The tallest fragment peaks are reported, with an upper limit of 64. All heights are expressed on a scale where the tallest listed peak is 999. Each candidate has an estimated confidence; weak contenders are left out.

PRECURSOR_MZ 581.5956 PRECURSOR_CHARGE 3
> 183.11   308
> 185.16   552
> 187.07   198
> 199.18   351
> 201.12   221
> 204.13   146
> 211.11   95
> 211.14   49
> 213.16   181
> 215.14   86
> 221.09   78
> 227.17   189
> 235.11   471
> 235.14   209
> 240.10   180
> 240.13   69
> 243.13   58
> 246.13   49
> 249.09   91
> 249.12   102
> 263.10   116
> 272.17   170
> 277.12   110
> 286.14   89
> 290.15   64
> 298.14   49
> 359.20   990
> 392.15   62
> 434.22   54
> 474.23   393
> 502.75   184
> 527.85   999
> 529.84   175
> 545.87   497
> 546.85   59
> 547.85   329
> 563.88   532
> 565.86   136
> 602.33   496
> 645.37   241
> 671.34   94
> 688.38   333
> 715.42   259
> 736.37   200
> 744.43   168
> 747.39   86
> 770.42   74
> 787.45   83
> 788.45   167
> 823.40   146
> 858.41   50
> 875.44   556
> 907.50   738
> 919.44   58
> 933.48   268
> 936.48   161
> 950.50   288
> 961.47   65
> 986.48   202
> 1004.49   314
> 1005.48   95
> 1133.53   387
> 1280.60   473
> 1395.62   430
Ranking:
  M[Oxidation]TVDFEEC[Carbamidomethyl]LKDSPR 0.99
Formula: C72H115N19O27S2; Calculated monoisotopic mass: 1741.7651 Da; Explained intensity: 34%; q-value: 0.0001; Protein: Arf-GAP with coiled-coil, ANK repeat and PH domain-containing protein 2 (ACAP2, Q15057); Precursor neutral mass: 1741.765 Da; Order not shown by the fragments: M1-T2, P13-R14
Fragment matches: 359.20 is y3; 875.44 is y7; 602.33 is y5; 1280.60 is y10; 1395.62 is y11; 474.23 is y4; 1133.53 is y9; 1004.49 is y8; 715.42 is y6; 986.48 is y8-H2O; 502.75 is y8^2+; 272.17 is y2; 249.09 is b2; 221.09 is a2; 392.15 is internal DFE; 858.41 is y7-NH3

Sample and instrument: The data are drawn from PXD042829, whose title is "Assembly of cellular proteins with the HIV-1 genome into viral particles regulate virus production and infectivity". organism=Homo sapiens. Recorded for this sample: strain: SupT1; material: Flag immunoprecipitate from cell lysate. Proteins were digested with trypsin. Mass spectrometer used: Q Exactive. Multiply charged fragments may be listed at their singly charged m/z, since the data were charge-deconvoluted.